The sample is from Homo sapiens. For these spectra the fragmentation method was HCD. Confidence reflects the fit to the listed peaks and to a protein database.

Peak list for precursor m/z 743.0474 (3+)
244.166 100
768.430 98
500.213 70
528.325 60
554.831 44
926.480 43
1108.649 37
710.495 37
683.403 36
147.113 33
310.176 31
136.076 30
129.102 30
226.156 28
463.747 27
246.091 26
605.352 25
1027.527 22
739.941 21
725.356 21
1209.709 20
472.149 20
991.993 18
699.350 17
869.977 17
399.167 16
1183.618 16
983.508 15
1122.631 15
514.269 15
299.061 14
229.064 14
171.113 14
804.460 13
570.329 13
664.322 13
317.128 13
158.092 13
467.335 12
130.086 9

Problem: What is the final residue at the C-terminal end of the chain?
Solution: Residue: lysine (K).

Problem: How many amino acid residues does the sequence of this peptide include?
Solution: Peptide length = 19 residues.

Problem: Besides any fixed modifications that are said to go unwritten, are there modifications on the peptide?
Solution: No, nothing to report.

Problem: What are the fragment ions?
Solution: 147.113 (y_1), 244.166 (y_2), 710.495 (y_6), 1108.649 (y_9), 554.831 (y_9^2+), 1209.709 (y_10), 605.352 (y_10^2+), 683.403 (y_12^2+), 739.941 (y_13^2+), 804.460 (y_14^2+), 869.977 (y_15^2+), 246.091 (b_2), 129.102 (y_1-H2O), 130.086 (y_1-NH3), 226.156 (y_2-H2O), 467.335 (y_4-H2O), 229.064 (b_2-NH3), 472.149 (b_4-NH3), 171.113 (IG internal), 399.167 (PWD internal), 500.213 (TPWD internal)

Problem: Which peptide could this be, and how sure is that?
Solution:
#1 MNQDMEIGVTPWDPKKIPK (confidence 99%)